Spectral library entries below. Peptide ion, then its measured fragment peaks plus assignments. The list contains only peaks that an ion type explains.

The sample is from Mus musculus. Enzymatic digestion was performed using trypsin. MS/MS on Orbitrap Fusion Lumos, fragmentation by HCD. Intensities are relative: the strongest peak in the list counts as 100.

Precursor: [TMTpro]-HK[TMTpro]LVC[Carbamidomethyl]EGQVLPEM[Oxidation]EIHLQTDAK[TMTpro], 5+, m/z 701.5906
110.071 : 10 (immonium H)
227.103 : 8 (int PE)
251.151 : 9 (int IH)
290.081 : 10 (int C[Carbamidomethyl]E)
292.197 : 13 (b2 3+)
305.214 : 12 (cleaved tag)
329.892 : 14 (b3 3+)
347.102 : 8 (int C[Carbamidomethyl]EG)
362.915 : 10 (b4 3+)
374.138 : 9 (int PEM[Oxidation])
416.257 : 14 (b5 3+)
437.792 : 41 (b2 2+)
442.274 : 11 (b1)
451.321 : 27 (y1)
459.272 : 18 (b6 3+)
478.281 : 21 (b7 3+)
494.334 : 52 (b3 2+)
503.181 : 16 (int PEM[Oxidation]E)
520.966 : 34 (b8 3+)
522.357 : 31 (y2)
543.868 : 85 (b4 2+)
558.821 : 11 (y7 2+)
616.265 : 14 (int PEM[Oxidation]EI)
623.884 : 23 (b5 2+)
637.387 : 16 (y3)
688.404 : 20 (b6 2+)
716.915 : 37 (b7 2+)
738.433 : 29 (y4)
753.326 : 14 (int PEM[Oxidation]EIH)
780.945 : 100 (b8 2+)
830.478 : 16 (b9 2+)
830.981 : 21 (b9 2+ iso1)
834.451 : 37 (y12-CH4SO 2+)
849.466 : 9 (y5-NH3)
866.454 : 24 (y12 2+)
866.952 : 42 (y12 2+ iso1)
979.577 : 22 (y6)
1116.634 : 22 (y7)
Confidence: 0.99

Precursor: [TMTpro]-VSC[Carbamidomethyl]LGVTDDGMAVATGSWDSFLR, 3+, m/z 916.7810
175.119 : 23 (y1)
201.125 : 12 (int VT)
389.129 : 23 (int TDDG)
404.283 : 37 (b1)
522.305 : 52 (y4)
651.345 : 28 (b3)
764.432 : 39 (b4)
821.452 : 64 (b5)
823.408 : 21 (y6)
910.447 : 18 (y7)
920.518 : 100 (b6)
967.467 : 43 (y8)
1068.509 : 48 (y9)
1121.532 : 22 (y10-H2O)
1139.549 : 69 (y10)
1238.613 : 22 (y11)
1309.651 : 41 (y12)
Confidence: 0.99

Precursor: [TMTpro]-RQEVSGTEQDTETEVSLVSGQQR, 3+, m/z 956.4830
175.119 : 38 (y1)
231.097 : 12 (int TE)
286.151 : 16 (y2-NH3)
359.713 : 17 (b3 2+)
531.802 : 14 (b7 2+)
575.290 : 74 (y5)
596.318 : 38 (b8 2+)
660.347 : 33 (b9 2+)
674.357 : 51 (y6)
701.397 : 15 (b3-NH3)
717.861 : 93 (b10 2+)
759.384 : 22 (b11-H2O 2+)
768.386 : 18 (b11 2+)
768.887 : 25 (b11 2+ iso1)
787.445 : 36 (y7)
800.458 : 13 (b4-NH3)
824.402 : 12 (b12-NH3 2+)
832.906 : 72 (b12 2+)
874.483 : 100 (y8)
874.923 : 16 (b13-NH3 2+)
883.427 : 20 (b13 2+)
938.942 : 21 (b14-H2O 2+)
947.957 : 33 (b14 2+)
950.820 : 16 (p-NH3 3+)
973.539 : 57 (y9)
997.485 : 14 (b15 2+)
1032.003 : 16 (b16-H2O 2+)
1102.580 : 32 (y10)
1191.625 : 18 (b8)
1203.632 : 45 (y11)
1332.679 : 23 (y12)
1433.716 : 23 (y13)
1434.722 : 25 (b10)
Confidence: 0.99